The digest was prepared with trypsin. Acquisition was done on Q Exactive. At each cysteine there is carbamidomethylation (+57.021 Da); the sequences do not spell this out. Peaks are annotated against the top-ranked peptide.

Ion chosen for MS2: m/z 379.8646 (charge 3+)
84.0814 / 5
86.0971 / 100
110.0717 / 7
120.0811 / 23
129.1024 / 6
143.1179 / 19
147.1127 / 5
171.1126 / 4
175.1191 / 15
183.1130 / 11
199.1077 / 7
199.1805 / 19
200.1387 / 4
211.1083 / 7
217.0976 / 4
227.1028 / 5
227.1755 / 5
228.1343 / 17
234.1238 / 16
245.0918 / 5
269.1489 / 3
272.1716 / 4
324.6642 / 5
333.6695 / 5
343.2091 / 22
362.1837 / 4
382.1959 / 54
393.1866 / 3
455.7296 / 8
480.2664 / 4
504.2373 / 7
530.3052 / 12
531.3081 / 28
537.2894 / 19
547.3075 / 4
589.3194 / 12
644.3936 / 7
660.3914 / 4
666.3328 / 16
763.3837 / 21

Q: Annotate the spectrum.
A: y_1 = 175.1191; y_3 = 343.2091; y_4 = 480.2664; y_5 = 537.2894; y_5 2+ = 269.1489; y_6 = 666.3328; y_6 2+ = 333.6695; y_7 = 763.3837; y_7 2+ = 382.1959; y_8 2+ = 455.7296; b_2 = 228.1343; y_6-H2O 2+ = 324.6642; y_9-NH3 2+ = 504.2373; b_2-NH3 = 211.1083; a_2 = 200.1387; internal PE-CO = 199.1077; internal PE = 227.1028; immonium L/I = 86.0971; immonium H = 110.0717; immonium F = 120.0811

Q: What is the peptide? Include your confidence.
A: LNFPEGHPAR
Confidence: almost certain

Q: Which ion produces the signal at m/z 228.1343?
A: At m/z 228.1343: b_2, corresponding to the first 2 residues (LN), charge 1+.

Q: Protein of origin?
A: Phenylalanine--tRNA ligase alpha subunit (pheS, A0A9W6GS86, Methylocystis echinoides), residues 145 to 154; number of other genes with the same peptide: 1.

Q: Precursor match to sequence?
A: The expected m/z is 379.8648, making the error -0.6 ppm.